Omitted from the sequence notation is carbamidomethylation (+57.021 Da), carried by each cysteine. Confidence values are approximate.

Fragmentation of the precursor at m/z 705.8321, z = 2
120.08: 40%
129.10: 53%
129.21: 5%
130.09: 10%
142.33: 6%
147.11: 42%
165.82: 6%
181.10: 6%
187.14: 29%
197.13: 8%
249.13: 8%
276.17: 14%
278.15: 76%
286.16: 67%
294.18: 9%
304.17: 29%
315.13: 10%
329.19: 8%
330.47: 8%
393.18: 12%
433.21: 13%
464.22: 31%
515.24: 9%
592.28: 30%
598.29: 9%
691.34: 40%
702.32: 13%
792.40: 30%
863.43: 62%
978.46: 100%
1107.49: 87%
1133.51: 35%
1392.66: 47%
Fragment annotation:
147.11	y1
278.15	y2
393.18	y3
464.22	y4
592.28	y5
691.34	y6
792.40	y7
863.43	y8
978.46	y9
1107.49	y10
304.17	b2
433.21	b3
1133.51	b10
130.09	y1-NH3
286.16	b2-H2O
702.32	b6-H2O
129.10	a1
276.17	a2
315.13	int. QAD
120.08	imm. F
First choice: (fo)-KFEDATVQADMK (prob. 90%)
Precursor error: -0.0 ppm | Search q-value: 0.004 | Observed mass: 1409.650 Da

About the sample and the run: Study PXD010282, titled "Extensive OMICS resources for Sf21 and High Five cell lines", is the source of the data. Species in the dataset: Spodoptera frugiperda and Trichoplusia ni. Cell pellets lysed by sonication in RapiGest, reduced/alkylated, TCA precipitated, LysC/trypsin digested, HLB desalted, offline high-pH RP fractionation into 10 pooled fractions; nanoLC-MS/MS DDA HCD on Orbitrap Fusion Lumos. Experimental condition: strain: High Five; material: cells; extract: tryptic peptides, high pH reversed-phase prefractionated; method: MaxQuant Andromeda peak list, HCD FTMS. The protein sample was treated with trypsin for digestion. Multiply charged fragments may be listed at their singly charged m/z, since the data were charge-deconvoluted.